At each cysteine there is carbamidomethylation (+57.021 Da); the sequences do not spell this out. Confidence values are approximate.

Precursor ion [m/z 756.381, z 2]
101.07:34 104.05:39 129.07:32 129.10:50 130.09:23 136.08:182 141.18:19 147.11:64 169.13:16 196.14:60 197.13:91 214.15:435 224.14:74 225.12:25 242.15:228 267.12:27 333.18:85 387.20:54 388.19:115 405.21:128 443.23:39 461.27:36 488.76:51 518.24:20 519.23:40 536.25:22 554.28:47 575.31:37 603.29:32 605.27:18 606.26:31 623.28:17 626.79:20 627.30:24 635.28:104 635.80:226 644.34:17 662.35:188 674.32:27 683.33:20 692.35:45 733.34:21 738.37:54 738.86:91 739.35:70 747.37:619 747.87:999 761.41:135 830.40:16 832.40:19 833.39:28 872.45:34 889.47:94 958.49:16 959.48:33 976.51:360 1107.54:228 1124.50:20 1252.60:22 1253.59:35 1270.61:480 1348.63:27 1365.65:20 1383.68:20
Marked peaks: 147.11 is y1+ | 333.18 is y3+ | 461.27 is y4+ | 575.31 is y5+ | 662.35 is y6+ | 761.41 is y7+ | 889.47 is y8+ | 976.51 is y9+ | 488.76 is y9++ | 1107.54 is y10+ | 554.28 is y10++ | 1270.61 is y11+ | 635.80 is y11++ | 1383.68 is y12+ | 692.35 is y12++ | 242.15 is b2+ | 405.21 is b3+ | 536.25 is b4+ | 623.28 is b5+ | 1365.65 is b12+ | 683.33 is b12++ | 129.10 is y1-H2O+ | 130.09 is y1-NH3+ | 644.34 is y6-H2O+ | 872.45 is y8-NH3+ | 958.49 is y9-H2O+ | 959.48 is y9-NH3+ | 1252.60 is y11-H2O+ | 1253.59 is y11-NH3+ | 627.30 is y11-NH3++ | 224.14 is b2-H2O+ | 225.12 is b2-NH3+ | 387.20 is b3-H2O+ | 388.19 is b3-NH3+ | 518.24 is b4-H2O+ | 519.23 is b4-NH3+ | 605.27 is b5-H2O+ | 606.26 is b5-NH3+ | 733.34 is b6-H2O+ | 832.40 is b7-H2O+ | 833.39 is b7-NH3+ | 1348.63 is b12-NH3+ | 674.32 is b12-H2O++ | 101.07 is a1+ | 214.15 is a2+ | 747.37 is p-H2O++ | 747.87 is p-NH3++ | 104.05 is imm(M) | 136.08 is imm(Y)
Top candidate: QIYMSQVSNKGEK
Estimated confidence: 0.99
Runners-up: none
Molecular formula: C64H106N18O22S
Calculated monoisotopic mass: 1510.7450 Da
Intensity explained: 89%
Cleavages seen: 11 of 12
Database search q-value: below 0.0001
Measured neutral mass: 1510.747 Da

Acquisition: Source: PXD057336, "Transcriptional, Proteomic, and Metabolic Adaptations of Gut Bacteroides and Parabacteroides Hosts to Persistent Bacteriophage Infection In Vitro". Enzyme used for proteolysis: trypsin. Which instrument and fragmentation? Orbitrap Exploris 480 and HCD.